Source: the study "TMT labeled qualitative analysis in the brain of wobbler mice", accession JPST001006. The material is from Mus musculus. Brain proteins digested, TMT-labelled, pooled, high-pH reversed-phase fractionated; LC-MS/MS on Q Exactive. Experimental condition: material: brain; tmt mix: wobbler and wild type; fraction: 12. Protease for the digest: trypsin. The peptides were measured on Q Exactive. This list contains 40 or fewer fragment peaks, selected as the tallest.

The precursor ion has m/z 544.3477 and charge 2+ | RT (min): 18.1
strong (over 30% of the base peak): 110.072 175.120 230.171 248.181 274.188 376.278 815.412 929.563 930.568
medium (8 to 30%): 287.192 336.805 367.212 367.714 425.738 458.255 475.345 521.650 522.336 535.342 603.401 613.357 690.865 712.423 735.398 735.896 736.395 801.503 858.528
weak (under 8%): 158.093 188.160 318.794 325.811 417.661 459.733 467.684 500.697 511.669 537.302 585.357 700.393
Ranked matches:
  [TMT6plex]-GPTGAVK[TMT6plex] - 90%
PTMs: a TMT 6/10/11-plex tag on the N-terminus and a TMT 6/10/11-plex tag on K7
Chemical formula: C43[13C]8H88N10[15N]2O13
Monoisotopic mass: 1086.6803 Da
Mass error: +0.5 ppm
Intensity explained: 28%
Backbone bonds with an ion: 4 of 6
Protein: Overexpressed in colon carcinoma 1 protein homolog (P0C913)
Position in protein: 16-22
Order not shown by the fragments: P2-T3, G4-A5
Labelled peaks:
whole tag	230.17
y1	376.28
b1	287.19
y6	801.50
b6	712.42
y2	475.35
p-H2O^2+	535.34
y4	603.40
b5	613.36
a5	585.36